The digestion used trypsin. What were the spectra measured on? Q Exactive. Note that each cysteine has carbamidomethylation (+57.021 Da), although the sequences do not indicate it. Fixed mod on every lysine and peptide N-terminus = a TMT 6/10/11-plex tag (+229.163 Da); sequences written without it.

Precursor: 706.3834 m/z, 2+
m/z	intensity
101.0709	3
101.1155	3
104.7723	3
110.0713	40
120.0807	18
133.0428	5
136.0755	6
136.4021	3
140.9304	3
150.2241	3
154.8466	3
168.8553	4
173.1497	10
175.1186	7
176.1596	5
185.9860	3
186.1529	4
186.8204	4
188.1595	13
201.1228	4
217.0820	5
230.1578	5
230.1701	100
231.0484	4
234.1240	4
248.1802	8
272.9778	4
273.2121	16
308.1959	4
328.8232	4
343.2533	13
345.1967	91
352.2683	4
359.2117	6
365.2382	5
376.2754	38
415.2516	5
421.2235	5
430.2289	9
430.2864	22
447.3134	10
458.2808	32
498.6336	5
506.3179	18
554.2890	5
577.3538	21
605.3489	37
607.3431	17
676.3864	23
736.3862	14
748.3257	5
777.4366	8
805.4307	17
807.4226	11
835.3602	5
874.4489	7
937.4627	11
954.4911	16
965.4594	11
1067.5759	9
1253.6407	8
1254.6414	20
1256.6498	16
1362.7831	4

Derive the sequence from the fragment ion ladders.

A precursor at m/z 706.3834 with charge 2+ means a neutral mass of 1410.752 Da.

y series read C-terminus first; origin at water plus a proton (19.018):
y1 376.2754: +357.2576 = K(+229.16)
y2 447.3134: +71.0380 = A
y3 607.3431: +160.0297 = C(+57.02)
y4 736.3862: +129.0431 = E
y5 807.4226: +71.0364 = A
y6 954.4911: +147.0685 = F
y7 1067.5759: +113.0848 = L/I
From the last y ion to the intact peptide (MH+): 344.18 = D with the terminal +229.16

b series, read from the N-terminus, beginning at a proton (1.007):
b1 345.1967: +344.1894 = D with the terminal +229.16
b2 458.2808: +113.0841 = L/I
b3 605.3489: +147.0681 = F
b4 676.3864: +71.0375 = A
b5 805.4307: +129.0443 = E
b6 965.4594: +160.0287 = C(+57.02)
Beyond the last b ion, up to the whole peptide (MH+, less water): 428.29 = tentatively A + K(+229.16), order unknown

For the matched peptide, DLFAECAK, the calculated mass is 1410.758 Da. Note that the steps do not separate L from I.

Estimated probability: 99%
Fragment annotation: y1 +K = 376.2754, y2 +A = 447.3134, y3 +C = 607.3431, y4 +E = 736.3862, y5 +A = 807.4226, y6 +F = 954.4911, y7 +L = 1067.5759, b1 +D = 345.1967, b2 +L = 458.2808, b3 +F = 605.3489, b4 +A = 676.3864, b5 +E = 805.4307, b6 +C = 965.4594, y6-NH3 = 937.4627, a2 = 430.2864, a3 = 577.3538, a5 = 777.4366, imm. F = 120.0807, imm. C(cam) = 133.0428, intact tag = 230.1701